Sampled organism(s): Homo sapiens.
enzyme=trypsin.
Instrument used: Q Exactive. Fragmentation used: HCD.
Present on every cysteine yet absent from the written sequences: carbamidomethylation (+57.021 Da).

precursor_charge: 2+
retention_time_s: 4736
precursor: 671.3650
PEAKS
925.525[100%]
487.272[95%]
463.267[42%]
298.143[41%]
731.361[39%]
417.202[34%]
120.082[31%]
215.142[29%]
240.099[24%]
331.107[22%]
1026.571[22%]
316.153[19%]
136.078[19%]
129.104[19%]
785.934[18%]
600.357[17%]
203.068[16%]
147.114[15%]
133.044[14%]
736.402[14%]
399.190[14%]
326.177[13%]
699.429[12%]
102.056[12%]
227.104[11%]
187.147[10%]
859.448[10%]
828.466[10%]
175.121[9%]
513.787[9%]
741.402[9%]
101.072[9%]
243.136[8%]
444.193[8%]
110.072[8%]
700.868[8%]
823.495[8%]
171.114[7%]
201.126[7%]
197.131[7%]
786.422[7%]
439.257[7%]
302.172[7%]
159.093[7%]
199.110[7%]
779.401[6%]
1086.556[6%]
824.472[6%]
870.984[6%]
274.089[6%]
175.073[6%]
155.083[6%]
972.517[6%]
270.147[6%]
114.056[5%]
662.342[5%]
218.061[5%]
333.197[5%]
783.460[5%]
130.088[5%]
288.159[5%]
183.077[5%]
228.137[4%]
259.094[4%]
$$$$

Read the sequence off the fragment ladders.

The precursor, m/z 671.3650 with charge state 2+, has neutral mass 1340.715 Da.

Series: y; read from: C-terminus; start: water plus a proton (19.018):
y1 147.114: +128.096 = K
y2 333.197: +186.083 = W
y4 487.272: +154.075 = a gap, perhaps G + P
y5 600.357: +113.085 = L/I
y6 699.429: +99.072 = V
y7 828.466: +129.037 = E
y8 925.525: +97.059 = P
y9 1026.571: +101.046 = T
What is left from the last y ion to MH+: 315.15 = a stretch of undetermined residues

b ions, from the N-terminus, starting at a proton (1.007):
b2 203.068: +202.061 = a gap, perhaps A + M, or D + S
b3 316.153: +113.085 = L/I
b4 417.202: +101.049 = T

Sequence with mass gaps: {202.061}LTPEVL{154.075}WK. Any L could be I.

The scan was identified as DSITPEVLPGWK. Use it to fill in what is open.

DS weighs 202.059, for the gap of 202.061.
PG weighs 154.074, for the gap of 154.075.
Total: 1340.698 Da calculated, 1340.715 Da from the precursor.

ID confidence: confident
Fragment matches:
147.114 y1
333.197 y2
487.272 y4
600.357 y5
699.429 y6
828.466 y7
925.525 y8
463.267 y8²⁺
1026.571 y9
513.787 y9²⁺
203.068 b2
316.153 b3
417.202 b4
129.104 y1-H2O
130.088 y1-NH3
298.143 b3-H2O
399.190 b4-H2O
175.073 a2
288.159 a3
155.083 PG internal
171.114 TP-CO internal
187.147 IT-CO internal
197.131 IT-H2O internal
199.110 TP internal
201.126 SI internal
215.142 IT internal
227.104 PE internal
302.172 SIT internal
326.177 PEV internal
439.257 PEVL internal
102.056 imm E
159.093 imm W